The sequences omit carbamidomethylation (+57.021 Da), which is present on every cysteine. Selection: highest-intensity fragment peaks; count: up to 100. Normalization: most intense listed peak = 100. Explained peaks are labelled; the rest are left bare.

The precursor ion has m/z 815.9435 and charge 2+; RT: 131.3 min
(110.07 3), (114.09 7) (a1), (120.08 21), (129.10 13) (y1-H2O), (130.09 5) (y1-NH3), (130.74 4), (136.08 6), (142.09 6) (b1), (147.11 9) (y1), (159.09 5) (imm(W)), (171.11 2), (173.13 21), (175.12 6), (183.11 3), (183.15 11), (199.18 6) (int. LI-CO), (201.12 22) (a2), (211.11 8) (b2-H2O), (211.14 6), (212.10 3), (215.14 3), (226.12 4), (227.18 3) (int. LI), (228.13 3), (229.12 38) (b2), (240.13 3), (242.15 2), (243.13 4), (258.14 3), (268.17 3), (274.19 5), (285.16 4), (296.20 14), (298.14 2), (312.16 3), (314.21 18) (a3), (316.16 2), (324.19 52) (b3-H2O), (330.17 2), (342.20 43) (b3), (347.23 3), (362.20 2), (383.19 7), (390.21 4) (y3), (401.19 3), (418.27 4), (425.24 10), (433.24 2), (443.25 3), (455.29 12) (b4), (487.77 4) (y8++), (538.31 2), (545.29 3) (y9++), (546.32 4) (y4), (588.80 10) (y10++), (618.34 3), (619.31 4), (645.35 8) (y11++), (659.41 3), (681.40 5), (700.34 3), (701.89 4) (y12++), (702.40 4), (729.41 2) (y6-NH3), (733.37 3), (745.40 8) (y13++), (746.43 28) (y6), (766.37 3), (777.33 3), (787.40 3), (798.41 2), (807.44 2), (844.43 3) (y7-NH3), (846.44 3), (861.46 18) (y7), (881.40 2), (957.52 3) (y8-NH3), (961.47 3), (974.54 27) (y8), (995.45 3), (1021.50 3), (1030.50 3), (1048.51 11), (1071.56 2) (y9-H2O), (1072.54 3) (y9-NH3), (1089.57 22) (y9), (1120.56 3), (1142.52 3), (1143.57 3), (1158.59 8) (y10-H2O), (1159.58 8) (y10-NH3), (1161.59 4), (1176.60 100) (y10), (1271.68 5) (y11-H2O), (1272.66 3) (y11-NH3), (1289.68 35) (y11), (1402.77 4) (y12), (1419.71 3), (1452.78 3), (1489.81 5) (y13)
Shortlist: {"[+42.0106]-VSLISDLDSLRGWK": "99%"}
Mods: acetylation on the N-terminus | Molecular formula: C73H119N19O23 | Calculated mass: 1629.8726 Da | Precursor error: -0.1 ppm | Bond coverage: 11 of 13 | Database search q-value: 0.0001 | Stretches of unproven order: S9-L10, G12-W13
Likely co-fragmented peptide: TVLEIDTPKVEQVPIVDIMFNDFGEASQK (4+), giving y3 362.20, b4 443.25, y6 619.31, y7 766.37, y8 881.40

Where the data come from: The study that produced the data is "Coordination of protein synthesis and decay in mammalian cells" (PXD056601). Taxon: Mus musculus. Digestion: trypsin. Recorded with HCD fragmentation (instrument: Orbitrap Exploris 480).